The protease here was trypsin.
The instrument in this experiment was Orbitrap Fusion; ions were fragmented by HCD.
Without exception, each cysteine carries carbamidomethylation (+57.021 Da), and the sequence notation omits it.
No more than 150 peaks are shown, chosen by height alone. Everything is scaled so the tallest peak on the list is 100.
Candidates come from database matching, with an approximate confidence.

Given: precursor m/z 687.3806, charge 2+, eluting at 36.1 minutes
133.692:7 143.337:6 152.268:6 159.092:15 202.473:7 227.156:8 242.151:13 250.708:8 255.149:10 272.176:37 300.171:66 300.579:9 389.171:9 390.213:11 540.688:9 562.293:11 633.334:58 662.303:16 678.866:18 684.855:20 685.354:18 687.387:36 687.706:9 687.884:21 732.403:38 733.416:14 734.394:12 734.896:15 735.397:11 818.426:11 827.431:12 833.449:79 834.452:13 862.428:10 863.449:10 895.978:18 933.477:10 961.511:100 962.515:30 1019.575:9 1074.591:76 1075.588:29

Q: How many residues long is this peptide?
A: 13 amino acid residues.

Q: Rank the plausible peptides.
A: WLIQTVATAGTGR (confidence 99%)

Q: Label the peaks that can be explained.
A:
Imm-W	159.092
int IQ	242.151
a2	272.176
b2	300.171
y4	390.213
y6	562.293
y7	633.334
precursor-NH3(2+)	678.866
precursor(2+)	687.387
precursor(2+) iso1	687.884
y8	732.403
y9	833.449
y9 iso1	834.452
y10	961.511
y10 iso1	962.515
y11	1074.591
y11 iso1	1075.588

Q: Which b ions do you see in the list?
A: b2.

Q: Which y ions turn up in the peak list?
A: y4, y6, y7, y8, y9, y10 and y11.